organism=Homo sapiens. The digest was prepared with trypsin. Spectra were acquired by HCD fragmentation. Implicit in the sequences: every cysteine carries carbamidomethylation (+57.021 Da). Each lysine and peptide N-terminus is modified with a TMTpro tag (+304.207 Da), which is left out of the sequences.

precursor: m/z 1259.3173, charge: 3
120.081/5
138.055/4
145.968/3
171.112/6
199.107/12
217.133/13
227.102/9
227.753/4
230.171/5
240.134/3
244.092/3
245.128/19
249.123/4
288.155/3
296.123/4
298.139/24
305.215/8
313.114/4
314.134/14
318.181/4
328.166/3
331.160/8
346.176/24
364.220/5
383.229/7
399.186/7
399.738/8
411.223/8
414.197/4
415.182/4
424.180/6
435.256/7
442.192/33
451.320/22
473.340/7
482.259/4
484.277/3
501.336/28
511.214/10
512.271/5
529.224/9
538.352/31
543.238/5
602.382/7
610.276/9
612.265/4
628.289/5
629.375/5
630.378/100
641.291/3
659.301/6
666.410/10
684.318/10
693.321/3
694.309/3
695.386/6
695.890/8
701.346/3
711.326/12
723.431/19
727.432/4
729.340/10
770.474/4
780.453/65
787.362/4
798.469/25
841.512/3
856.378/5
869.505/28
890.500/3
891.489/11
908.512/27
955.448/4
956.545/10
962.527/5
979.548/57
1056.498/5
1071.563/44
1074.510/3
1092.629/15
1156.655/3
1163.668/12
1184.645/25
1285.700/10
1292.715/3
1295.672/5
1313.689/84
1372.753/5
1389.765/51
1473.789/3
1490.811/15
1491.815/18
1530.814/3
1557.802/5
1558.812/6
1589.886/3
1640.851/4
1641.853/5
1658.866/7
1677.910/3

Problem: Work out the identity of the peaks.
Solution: b3 = 630.378 | b10 = 1313.689 | y5 = 780.453 | y7 = 979.548 | y11 = 1389.765 | b8 = 1071.563 | internal-PTDQ = 442.192 | y2 = 538.352 | b2 = 501.336 | b6 = 869.505 | y6 = 908.512 | b5 = 798.469 | b9 = 1184.645 | internal-EPA = 298.139 | internal-PFT = 346.176 | y1 = 451.320 | y4 = 723.431 | internal-PF = 245.128 | y12 M+1 = 1491.815 | y12 = 1490.811 | y8 = 1092.629 | internal-PTD = 314.134 | internal-PF-CO = 217.133 | y9 = 1163.668 | internal-TP = 199.107 | y6-NH3 = 891.489 | b7 = 956.545 | y3 = 666.410 | a10 = 1285.700 | internal-PTDQS = 529.224 | internal-EP = 227.102 | tag ion = 305.215 | internal-PEAI = 411.223 | y11 2+ M+1 = 695.890 | a2 = 473.340 | a3 = 602.382 | internal-TPEA = 399.186 | b13 = 1658.866 | y11 2+ = 695.386 | internal-PFTPTD = 659.301 | b12 M+1 = 1558.812 | internal-TP-CO = 171.112 | b12 = 1557.802 | internal-PTDQSV = 628.289 | b10-H2O = 1295.672 | b13-H2O M+1 = 1641.853 | y7-NH3 = 962.527 | imm(F) = 120.081 | b4 = 727.432 | internal-TPTD = 415.182 | internal-PTD-H2O = 296.123 | internal-FT = 249.123 | a5 = 770.474 | b13-H2O = 1640.851 | internal-PEAIA = 482.259 | y13 = 1589.886 | y6-H2O = 890.500 | internal-DQ = 244.092 | internal-PFT-H2O = 328.166 | y12-NH3 = 1473.789 | y10 = 1292.715 | internal-PAA = 240.134 | a9 = 1156.655 | a6 = 841.512 | internal-SVT = 288.155

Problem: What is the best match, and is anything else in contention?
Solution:
  PVEPAASDLEPFTPTDQSVTPEAIAQGGQSK - secure, 99%

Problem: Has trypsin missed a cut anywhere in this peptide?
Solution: No, none.